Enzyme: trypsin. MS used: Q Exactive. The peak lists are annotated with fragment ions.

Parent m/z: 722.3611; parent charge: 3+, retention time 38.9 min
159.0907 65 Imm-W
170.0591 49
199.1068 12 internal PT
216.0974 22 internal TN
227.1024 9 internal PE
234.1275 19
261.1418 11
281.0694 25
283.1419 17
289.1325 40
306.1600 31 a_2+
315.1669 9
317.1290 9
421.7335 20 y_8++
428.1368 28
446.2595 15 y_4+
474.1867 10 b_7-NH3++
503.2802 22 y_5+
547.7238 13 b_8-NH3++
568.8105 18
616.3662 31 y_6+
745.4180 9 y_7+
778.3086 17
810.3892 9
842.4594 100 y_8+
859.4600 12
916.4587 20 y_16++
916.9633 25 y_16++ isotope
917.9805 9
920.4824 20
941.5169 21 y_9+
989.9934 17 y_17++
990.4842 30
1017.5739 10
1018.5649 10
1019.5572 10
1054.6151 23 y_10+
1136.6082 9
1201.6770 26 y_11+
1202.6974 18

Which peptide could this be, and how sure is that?
WFDTNYHFIVPELGPTTK
Conf.: almost certain, 99%
Other candidates: none close

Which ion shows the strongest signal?
You are looking at y_8+ at m/z 842.4594, which corresponds to the last 8 residues (PELGPTTK), charge 1+.